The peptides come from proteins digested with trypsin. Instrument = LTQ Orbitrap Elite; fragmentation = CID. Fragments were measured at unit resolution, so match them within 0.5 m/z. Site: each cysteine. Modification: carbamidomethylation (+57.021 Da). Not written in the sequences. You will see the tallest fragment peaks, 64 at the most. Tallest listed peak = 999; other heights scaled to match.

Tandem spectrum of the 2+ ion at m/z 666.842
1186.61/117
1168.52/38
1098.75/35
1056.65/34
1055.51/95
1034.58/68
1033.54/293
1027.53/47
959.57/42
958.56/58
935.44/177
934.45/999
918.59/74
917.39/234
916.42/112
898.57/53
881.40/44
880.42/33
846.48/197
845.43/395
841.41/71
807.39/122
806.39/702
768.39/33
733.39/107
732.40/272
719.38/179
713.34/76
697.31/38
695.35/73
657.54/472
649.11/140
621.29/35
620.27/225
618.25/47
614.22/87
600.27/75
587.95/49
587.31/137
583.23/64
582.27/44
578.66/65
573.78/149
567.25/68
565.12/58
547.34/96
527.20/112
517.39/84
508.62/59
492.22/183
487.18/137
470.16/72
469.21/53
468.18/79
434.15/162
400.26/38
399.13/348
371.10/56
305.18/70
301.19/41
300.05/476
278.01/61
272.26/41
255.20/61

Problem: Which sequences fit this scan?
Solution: DALVQSVQDVMK - 0.99

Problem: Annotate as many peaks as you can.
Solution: 272.26 is a3, 278.01 is y2, 300.05 is b3, 399.13 is b4, 400.26 is b4 isotope, 492.22 is y4, 517.39 is y9(2+), 527.20 is b5, 573.78 is y10(2+), 614.22 is b6, 620.27 is y5, 621.29 is y5 isotope, 657.54 is prec-H2O(2+), 695.35 is b7-H2O, 713.34 is b7, 719.38 is y6, 806.39 is y7, 807.39 is y7 isotope, 841.41 is b8, 916.42 is y8-H2O, 917.39 is y8-NH3, 918.59 is y8-NH3 isotope, 934.45 is y8, 935.44 is y8 isotope, 1027.53 is a10, 1033.54 is y9, 1034.58 is y9 isotope, 1055.51 is b10, 1056.65 is b10 isotope, 1168.52 is b11-H2O, 1186.61 is b11

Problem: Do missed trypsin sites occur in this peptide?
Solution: No site was missed.